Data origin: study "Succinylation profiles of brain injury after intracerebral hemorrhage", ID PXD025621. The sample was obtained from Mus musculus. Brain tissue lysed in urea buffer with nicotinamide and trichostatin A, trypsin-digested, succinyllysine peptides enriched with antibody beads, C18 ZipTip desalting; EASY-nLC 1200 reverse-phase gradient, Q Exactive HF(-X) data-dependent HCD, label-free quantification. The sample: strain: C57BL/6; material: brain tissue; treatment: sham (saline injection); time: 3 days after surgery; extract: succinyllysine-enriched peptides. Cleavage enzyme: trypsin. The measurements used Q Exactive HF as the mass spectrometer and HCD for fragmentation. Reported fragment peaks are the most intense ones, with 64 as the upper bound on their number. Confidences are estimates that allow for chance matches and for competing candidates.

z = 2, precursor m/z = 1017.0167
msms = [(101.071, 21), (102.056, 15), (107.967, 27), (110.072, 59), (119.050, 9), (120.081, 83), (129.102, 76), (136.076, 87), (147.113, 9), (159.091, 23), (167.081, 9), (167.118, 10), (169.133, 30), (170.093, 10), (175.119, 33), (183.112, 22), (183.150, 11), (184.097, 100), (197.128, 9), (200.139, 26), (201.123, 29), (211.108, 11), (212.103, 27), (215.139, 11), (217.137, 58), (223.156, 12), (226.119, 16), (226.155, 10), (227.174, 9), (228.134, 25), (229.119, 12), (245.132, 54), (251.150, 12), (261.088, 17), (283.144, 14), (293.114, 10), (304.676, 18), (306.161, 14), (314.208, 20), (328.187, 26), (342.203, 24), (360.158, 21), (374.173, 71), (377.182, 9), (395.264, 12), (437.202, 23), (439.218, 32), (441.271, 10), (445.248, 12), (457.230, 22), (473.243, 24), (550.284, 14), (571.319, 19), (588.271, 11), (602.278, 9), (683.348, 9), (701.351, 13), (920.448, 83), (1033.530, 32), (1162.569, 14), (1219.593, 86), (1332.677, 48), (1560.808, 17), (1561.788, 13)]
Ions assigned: 175.119 -> y(1) +R, 306.161 -> y(2) +M, 437.202 -> y(3) +M, 550.284 -> y(4) +I, 920.448 -> y(7) +PSW, 1033.530 -> y(8) +L, 1162.569 -> y(9) +E, 1219.593 -> y(10) +G, 1332.677 -> y(11) +L, 245.132 -> b(2) +LM, 374.173 -> b(3) +E, 473.243 -> b(4) +V, 701.351 -> b(5) +K[Succinyl], 683.348 -> b(5)-H2O, 217.137 -> a(2), 445.248 -> a(4), 360.158 -> int. MEV, 439.218 -> int. EVK[Succinyl]-H2O, 441.271 -> int. VK[Succinyl]L, 457.230 -> int. EVK[Succinyl], 588.271 -> int. MEVK[Succinyl], 102.056 -> immonium E, 159.091 -> immonium W
ID: LMEVK[Succinyl]LGELPSWIMMR
ID confidence: firm, 99%
PTMs: succinylation on K5
Backbone bonds with an ion: 12 of 15
From protein: ATP synthase F(0) complex subunit f, mitochondrial (Atp5mf, P56135)
Residues: 12-27
Species: Mus musculus